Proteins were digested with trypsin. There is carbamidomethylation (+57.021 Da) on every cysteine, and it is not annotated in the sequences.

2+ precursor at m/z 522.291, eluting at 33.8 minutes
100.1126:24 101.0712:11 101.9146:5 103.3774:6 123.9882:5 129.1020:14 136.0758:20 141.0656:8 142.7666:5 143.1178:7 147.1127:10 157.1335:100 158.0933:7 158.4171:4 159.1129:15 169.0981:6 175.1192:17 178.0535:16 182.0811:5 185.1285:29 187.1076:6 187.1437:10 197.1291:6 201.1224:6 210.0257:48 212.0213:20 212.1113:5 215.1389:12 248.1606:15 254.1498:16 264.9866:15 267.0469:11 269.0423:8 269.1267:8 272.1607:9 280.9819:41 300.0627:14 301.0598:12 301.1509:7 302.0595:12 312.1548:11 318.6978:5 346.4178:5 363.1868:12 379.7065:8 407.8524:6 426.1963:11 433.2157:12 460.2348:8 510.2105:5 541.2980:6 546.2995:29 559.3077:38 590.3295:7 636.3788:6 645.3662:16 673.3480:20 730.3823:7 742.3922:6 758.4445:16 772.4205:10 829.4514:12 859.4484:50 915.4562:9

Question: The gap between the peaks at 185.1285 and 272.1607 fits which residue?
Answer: Gap of 87.0322 observed, consistent with residue mass 87.0320 for serine (S).

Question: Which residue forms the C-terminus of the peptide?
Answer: Lysine, symbol K.

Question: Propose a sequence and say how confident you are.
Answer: AISVNPVDTK (prob. 99%)

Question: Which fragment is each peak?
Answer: y1-18 129.1020; y1 147.1127; a2 157.1335; b2 185.1285; y2 248.1606; b3-18 254.1498; b3 272.1607; int. SVN 301.1509; int. PVD 312.1548; y3 363.1868; int. NPVD 426.1963; y5-18 541.2980; y5 559.3077; y6 673.3480; y7 772.4205; y8 859.4484